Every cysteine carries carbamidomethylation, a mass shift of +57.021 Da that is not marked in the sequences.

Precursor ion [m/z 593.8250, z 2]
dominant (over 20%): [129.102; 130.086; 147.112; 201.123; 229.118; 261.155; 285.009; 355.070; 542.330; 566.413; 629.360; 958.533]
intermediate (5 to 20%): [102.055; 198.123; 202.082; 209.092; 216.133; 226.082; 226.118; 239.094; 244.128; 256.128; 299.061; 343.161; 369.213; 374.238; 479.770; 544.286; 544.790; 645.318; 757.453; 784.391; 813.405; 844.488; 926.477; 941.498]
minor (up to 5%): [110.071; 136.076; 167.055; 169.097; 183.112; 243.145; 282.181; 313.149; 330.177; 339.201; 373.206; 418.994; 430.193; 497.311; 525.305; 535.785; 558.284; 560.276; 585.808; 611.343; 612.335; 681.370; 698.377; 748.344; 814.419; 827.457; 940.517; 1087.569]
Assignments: 147.11 (y1), 261.16 (y2), 374.24 (y3), 542.33 (y5), 629.36 (y6), 757.45 (y7), 844.49 (y8), 958.53 (y9), 479.77 (y9++), 1087.57 (y10), 544.29 (y10++), 229.12 (b2), 343.16 (b3), 430.19 (b4), 558.28 (b5), 645.32 (b6), 813.41 (b8), 129.10 (y1-H2O), 130.09 (y1-NH3), 243.15 (y2-H2O), 244.13 (y2-NH3), 525.31 (y5-NH3), 611.34 (y6-H2O), 612.34 (y6-NH3), 827.46 (y8-NH3), 940.52 (y9-H2O), 941.50 (y9-NH3), 201.12 (a2), 169.10 (internal PA), 198.12 (internal SK-H2O), 202.08 (internal NS), 216.13 (internal SK), 256.13 (internal SPA), 282.18 (internal PAL), 330.18 (internal NSK), 369.21 (internal SPAL), 102.06 (imm(E)), 544.79 (y10++ isotope)
Matches:
1. VENSKSPALNK 99%
Precursor mass error: +0.1 ppm | Bonds covered: 9 of 10 | Species: Bacillus subtilis | Neutral mass: 1185.635 Da | Residues whose order the peaks leave open: P7-A8

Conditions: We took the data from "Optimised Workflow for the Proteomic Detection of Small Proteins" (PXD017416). Source species: Bacillus subtilis subsp. subtilis str. 168. Recorded for this sample: strain: 168 trp+; material: cells (intracellular proteins); extract: Lys-C digest; method: Q Exactive, HCD. Spectra were acquired by HCD fragmentation.